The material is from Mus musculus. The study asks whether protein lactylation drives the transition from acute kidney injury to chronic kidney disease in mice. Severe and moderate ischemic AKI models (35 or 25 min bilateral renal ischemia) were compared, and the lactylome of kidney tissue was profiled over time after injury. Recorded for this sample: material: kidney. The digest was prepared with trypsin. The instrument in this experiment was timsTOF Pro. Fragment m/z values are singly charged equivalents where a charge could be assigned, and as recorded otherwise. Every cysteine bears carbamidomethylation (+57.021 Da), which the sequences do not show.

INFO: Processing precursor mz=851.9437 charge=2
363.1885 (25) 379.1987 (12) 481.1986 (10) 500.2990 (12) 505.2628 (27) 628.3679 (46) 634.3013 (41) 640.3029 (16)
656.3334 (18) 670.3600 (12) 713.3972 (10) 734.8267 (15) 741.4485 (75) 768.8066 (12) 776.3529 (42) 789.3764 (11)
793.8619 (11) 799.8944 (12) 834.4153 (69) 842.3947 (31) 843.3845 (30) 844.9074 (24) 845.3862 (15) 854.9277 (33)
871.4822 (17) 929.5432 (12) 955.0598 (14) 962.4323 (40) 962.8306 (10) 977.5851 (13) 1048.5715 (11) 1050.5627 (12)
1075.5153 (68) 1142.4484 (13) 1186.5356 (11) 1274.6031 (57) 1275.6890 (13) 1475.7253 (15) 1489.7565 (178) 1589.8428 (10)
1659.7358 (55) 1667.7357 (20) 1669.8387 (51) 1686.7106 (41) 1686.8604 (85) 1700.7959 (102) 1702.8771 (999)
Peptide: TIK[+86.0368]AQIWDTAGQER (confidence 40%); or something unlisted (confidence 60%)
Precursor neutral mass: 1701.873 Da
Ions assigned: 776.35: y7, 962.43: y8, 1075.52: y9, 1274.60: y11, 628.37: b5, 741.45: b6, 1702.88: p